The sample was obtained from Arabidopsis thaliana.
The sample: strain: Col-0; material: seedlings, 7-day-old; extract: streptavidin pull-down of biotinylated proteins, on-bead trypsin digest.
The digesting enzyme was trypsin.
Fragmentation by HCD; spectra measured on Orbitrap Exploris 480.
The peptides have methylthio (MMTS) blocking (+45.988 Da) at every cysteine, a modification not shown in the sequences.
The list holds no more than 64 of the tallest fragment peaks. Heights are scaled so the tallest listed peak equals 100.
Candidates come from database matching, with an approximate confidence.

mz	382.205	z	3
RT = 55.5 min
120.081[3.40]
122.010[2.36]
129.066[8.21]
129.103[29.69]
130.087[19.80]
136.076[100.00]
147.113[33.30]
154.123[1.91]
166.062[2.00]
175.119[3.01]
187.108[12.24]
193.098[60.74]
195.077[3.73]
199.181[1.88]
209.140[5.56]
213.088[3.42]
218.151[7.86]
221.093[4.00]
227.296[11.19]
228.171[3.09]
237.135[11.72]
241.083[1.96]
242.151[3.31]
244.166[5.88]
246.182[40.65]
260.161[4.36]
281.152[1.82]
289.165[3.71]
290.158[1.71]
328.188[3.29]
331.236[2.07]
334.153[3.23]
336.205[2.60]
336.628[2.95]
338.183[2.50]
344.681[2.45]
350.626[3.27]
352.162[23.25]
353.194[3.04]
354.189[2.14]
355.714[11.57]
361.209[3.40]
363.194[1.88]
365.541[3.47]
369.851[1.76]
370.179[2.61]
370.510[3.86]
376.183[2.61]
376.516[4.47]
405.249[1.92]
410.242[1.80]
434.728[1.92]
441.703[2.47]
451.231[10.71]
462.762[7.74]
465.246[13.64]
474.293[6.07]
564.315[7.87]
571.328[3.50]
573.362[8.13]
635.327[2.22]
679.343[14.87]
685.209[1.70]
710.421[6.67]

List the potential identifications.
GYDVHVIDVK
Match probability: 99%

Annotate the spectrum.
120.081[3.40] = n/a
122.010[2.36] = n/a
129.066[8.21] = n/a
129.103[29.69] = y1-18
130.087[19.80] = y1-17
136.076[100.00] = immonium Y
147.113[33.30] = y1
154.123[1.91] = n/a
166.062[2.00] = n/a
175.119[3.01] = n/a
187.108[12.24] = n/a
193.098[60.74] = a2
195.077[3.73] = n/a
199.181[1.88] = n/a
209.140[5.56] = int. VH-28
213.088[3.42] = n/a
218.151[7.86] = n/a
221.093[4.00] = b2
227.296[11.19] = n/a
228.171[3.09] = y2-18
237.135[11.72] = int. VH
241.083[1.96] = n/a
242.151[3.31] = n/a
244.166[5.88] = n/a
246.182[40.65] = y2
260.161[4.36] = n/a
281.152[1.82] = n/a
289.165[3.71] = n/a
290.158[1.71] = n/a
328.188[3.29] = int. VID
331.236[2.07] = n/a
334.153[3.23] = n/a
336.205[2.60] = int. VHV
336.628[2.95] = n/a
338.183[2.50] = n/a
344.681[2.45] = n/a
350.626[3.27] = n/a
352.162[23.25] = int. DVH
353.194[3.04] = n/a
354.189[2.14] = n/a
355.714[11.57] = y6(2+)
361.209[3.40] = y3
363.194[1.88] = n/a
365.541[3.47] = n/a
369.851[1.76] = n/a
370.179[2.61] = n/a
370.510[3.86] = n/a
376.183[2.61] = n/a
376.516[4.47] = n/a
405.249[1.92] = y7(2+)
410.242[1.80] = n/a
434.728[1.92] = n/a
441.703[2.47] = n/a
451.231[10.71] = int. DVHV
462.762[7.74] = y8(2+)
465.246[13.64] = int. HVID
474.293[6.07] = y4
564.315[7.87] = n/a
571.328[3.50] = n/a
573.362[8.13] = y5
635.327[2.22] = n/a
679.343[14.87] = n/a
685.209[1.70] = n/a
710.421[6.67] = y6